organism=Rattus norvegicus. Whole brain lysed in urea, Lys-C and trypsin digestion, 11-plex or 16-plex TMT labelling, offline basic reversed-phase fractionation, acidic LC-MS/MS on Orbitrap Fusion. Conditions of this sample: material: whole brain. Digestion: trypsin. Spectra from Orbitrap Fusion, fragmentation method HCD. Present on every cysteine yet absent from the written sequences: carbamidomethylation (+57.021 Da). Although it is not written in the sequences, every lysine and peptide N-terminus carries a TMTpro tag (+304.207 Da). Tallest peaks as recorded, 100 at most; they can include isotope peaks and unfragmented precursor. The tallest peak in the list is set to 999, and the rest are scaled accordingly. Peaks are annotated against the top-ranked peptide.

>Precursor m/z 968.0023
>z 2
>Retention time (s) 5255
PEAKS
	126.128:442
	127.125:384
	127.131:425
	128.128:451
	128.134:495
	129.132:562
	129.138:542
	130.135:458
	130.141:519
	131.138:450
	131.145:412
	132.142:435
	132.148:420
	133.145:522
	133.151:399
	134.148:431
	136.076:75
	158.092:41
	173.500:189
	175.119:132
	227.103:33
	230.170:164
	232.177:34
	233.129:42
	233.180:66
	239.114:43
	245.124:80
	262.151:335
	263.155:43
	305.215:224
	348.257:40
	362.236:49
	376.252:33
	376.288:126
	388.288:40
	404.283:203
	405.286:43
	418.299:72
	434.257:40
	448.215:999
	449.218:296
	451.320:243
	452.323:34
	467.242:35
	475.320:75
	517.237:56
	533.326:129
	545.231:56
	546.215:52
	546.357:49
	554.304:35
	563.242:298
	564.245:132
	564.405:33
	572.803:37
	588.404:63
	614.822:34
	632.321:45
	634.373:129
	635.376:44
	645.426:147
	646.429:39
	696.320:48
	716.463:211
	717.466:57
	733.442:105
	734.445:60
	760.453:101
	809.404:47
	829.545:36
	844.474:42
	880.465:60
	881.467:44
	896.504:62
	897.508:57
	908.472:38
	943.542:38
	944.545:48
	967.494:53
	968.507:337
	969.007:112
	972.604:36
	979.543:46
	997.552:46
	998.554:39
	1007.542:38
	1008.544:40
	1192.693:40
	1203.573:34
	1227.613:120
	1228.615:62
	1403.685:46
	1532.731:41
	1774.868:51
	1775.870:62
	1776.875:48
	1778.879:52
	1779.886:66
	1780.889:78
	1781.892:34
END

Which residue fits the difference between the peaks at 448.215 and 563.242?
With a residue mass of 115.027, aspartate (D) matches the gap of 115.027.

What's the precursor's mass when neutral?
Using (m/z − 1.00728) × 2, the mass is 1933.990 Da.

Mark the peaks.
mz,ion
126.128,tag reporter
127.125,tag reporter
127.131,tag reporter
128.128,tag reporter
128.134,tag reporter
129.132,tag reporter
129.138,tag reporter
130.135,tag reporter
130.141,tag reporter
131.138,tag reporter
131.145,tag reporter
132.142,tag reporter
132.148,tag reporter
133.145,tag reporter
133.151,tag reporter
134.148,tag reporter
136.076,immonium Y
158.092,y1-NH3
175.119,y1
245.124,y2-NH3
262.151,y2
263.155,y2 M+1
305.215,intact tag
376.288,a1
404.283,b1
405.286,b1 M+1
448.215,y4
449.218,y4 M+1
533.326,b2
545.231,y5-H2O
546.215,y5-NH3
563.242,y5
564.245,y5 M+1
634.373,b3
635.376,b3 M+1
733.442,b4
734.445,b4 M+1
896.504,b5
897.508,b5 M+1
979.543,b6-H2O
997.552,b6
998.554,b6 M+1

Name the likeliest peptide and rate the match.
VETVYTYLVDGESR
P(correct): 99%
Likely co-fragmented peptide: EM(ox)DIVVHTLSTYPELNSSIK [z=3] - y1 451.320, y2 564.405, b3 696.320, b4 809.404, b5 908.472, b6 1007.542